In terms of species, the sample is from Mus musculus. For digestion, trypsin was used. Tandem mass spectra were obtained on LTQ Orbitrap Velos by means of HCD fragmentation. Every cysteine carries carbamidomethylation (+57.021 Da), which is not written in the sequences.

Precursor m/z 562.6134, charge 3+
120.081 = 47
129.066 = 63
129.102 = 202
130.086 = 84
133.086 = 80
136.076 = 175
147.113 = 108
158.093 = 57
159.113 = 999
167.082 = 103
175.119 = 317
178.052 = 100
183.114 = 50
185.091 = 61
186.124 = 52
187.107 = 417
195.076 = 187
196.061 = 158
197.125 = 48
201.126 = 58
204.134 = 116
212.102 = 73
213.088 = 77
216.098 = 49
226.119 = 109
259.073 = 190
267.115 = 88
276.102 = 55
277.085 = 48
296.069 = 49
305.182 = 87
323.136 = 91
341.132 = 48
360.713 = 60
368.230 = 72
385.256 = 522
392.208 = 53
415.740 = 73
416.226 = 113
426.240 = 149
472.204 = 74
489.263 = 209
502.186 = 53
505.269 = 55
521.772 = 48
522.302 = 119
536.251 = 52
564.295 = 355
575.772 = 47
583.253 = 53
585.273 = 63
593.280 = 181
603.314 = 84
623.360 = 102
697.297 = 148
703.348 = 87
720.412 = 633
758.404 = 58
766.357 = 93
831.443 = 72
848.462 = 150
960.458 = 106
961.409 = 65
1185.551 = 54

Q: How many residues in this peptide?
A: It contains 16 residues.

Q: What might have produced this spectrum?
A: SVVTNPQGHYNPSTGK
Conf.: high
Runners-up: none found

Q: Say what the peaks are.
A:
y1: 147.11
y2: 204.13
y3: 305.18
y4: 392.21
y5: 489.26
y6: 603.31
y9: 960.46
y11: 1185.55
y11(2+): 593.28
b2: 187.11
y1-18: 129.10
y1-17: 130.09
y2-18: 186.12
y10-17(2+): 536.25
a2: 159.11
imm. Y: 136.08

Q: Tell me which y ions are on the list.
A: y1, y2, y3, y4, y5, y6, y9 and y11.

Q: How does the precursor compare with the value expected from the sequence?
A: The calculated m/z equals 562.6129; accordingly, the error equals +0.9 ppm.

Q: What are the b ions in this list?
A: b2.

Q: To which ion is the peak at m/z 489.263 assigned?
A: The signal at m/z 489.263 corresponds to y5, namely the last 5 residues (PSTGK), charge 1+.